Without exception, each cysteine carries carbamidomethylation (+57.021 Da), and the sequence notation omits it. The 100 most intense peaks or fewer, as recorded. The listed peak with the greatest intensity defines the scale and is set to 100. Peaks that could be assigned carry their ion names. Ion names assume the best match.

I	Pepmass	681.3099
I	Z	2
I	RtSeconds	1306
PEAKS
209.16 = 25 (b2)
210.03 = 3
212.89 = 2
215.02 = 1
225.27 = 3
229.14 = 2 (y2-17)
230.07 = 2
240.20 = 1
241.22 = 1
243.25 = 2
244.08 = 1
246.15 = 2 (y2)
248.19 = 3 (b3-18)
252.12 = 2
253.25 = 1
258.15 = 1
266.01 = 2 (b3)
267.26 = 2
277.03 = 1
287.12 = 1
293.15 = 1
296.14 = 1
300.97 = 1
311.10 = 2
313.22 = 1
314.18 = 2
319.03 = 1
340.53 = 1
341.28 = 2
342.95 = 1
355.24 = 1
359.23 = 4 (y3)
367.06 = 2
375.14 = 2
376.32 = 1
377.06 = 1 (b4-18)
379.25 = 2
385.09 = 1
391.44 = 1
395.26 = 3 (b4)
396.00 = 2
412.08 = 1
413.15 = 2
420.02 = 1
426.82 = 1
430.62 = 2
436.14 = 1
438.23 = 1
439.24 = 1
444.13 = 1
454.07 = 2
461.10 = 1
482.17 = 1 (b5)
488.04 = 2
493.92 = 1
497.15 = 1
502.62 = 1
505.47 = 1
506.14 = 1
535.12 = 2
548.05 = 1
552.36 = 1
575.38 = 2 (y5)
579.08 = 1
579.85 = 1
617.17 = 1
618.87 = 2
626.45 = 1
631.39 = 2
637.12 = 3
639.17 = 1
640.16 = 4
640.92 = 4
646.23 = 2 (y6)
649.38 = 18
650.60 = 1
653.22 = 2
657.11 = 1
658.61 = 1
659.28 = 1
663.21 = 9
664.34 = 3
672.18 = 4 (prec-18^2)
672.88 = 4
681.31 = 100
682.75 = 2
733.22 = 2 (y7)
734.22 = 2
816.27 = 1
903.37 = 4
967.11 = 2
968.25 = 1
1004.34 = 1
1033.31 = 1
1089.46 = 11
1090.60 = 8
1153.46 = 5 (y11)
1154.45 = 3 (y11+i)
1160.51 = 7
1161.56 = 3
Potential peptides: {"HAGESM[Oxidation]SASEIAR": "99%"}
Chemical formula: C53H88N18O22S
Theoretical neutral mass: 1360.6041 Da
Share of listed intensity explained: 18%
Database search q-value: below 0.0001
Protein match: ATP-dependent protease subunit ClpQ (clpQ, P39070)
Protein positions: 146-158
Observed mass: 1360.605 Da
Order taken from the database: H1-A2, S9-E10, A12-R13

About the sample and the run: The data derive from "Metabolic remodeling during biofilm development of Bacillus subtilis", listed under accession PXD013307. In terms of species, the sample is from Bacillus subtilis subsp. subtilis NCIB 3610 = ATCC 6051 = DSM 10. Sample details: strain: NCIB 3610; material: pellicle biofilm cells; time: 28 h. The proteins underwent trypsin digestion. Peptide fragmentation: HCD. The fragment scans are low resolution (about ±0.5 m/z).